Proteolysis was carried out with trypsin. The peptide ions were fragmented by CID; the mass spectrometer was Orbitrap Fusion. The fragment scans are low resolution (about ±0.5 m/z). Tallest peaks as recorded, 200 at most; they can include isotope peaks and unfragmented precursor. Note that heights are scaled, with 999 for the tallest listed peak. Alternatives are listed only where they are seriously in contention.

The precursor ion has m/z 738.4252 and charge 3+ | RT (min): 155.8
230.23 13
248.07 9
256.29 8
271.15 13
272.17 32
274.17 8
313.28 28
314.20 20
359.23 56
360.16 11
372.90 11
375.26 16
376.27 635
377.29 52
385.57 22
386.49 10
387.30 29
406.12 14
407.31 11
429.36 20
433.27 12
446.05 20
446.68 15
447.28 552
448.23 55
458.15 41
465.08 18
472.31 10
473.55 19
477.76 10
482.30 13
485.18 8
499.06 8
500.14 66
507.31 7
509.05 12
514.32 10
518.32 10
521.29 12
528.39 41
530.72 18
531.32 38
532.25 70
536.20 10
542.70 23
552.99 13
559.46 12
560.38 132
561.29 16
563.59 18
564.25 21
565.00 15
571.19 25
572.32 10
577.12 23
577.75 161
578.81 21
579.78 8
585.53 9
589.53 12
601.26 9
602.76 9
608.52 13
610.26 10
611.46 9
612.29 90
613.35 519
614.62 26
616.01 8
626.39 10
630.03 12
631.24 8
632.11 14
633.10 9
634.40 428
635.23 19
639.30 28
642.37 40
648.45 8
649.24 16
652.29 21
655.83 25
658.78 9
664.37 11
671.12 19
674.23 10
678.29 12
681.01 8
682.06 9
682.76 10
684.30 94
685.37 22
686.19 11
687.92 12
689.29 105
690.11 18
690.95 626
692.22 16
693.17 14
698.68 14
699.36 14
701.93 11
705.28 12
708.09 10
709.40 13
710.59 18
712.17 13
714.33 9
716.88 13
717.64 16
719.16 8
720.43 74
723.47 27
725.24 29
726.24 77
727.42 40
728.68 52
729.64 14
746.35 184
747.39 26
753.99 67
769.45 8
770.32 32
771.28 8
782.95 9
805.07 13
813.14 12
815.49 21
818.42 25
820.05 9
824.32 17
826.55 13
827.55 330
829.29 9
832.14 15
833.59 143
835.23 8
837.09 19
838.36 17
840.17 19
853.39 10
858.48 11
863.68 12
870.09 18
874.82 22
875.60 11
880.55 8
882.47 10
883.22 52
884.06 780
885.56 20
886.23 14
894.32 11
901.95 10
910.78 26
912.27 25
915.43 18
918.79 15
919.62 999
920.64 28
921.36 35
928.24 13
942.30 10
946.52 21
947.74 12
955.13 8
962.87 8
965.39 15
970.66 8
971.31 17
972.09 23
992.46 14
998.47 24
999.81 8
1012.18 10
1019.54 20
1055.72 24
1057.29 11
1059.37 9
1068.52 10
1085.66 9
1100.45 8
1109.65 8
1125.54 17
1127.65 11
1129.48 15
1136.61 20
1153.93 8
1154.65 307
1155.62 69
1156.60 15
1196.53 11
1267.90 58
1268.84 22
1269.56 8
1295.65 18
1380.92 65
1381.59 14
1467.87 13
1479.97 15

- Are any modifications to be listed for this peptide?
  Yes. Modification(s): a TMT 6/10/11-plex tag on the N-terminus and a TMT 6/10/11-plex tag on K17.

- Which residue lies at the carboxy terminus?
  Lysine (K).

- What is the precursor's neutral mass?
  Evaluating 3 × (m/z − 1.00728) gives 2212.254 Da.

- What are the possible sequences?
  [+229.1629]-EPWGAIDGVLLSGELAK[+229.1629] [99%]

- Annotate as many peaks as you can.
  376.27: y1; 447.28: y2; 560.38: y3; 689.29: y4; 746.35: y5; 833.59: y6; 946.52: y7; 642.37: b3; 770.32: b5; 998.47: b7; 1055.72: b8; 528.39: b8++; 1154.65: b9; 577.75: b9++; 634.40: b10++; 1380.92: b11; 690.95: b11++; 827.55: b14++; 884.06: b15++; 919.62: b16++; 815.49: y6-H2O; 377.29: y1 13C; 448.23: y2 13C; 561.29: y3 13C; 690.11: y4 13C; 747.39: y5 13C; 771.28: b5 13C; 1155.62: b9 13C

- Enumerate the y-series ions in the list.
  y1, y2, y3, y4, y5, y6 and y7.

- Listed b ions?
  b3, b5, b7, b8, b9, b10, b11, b14, b15 and b16.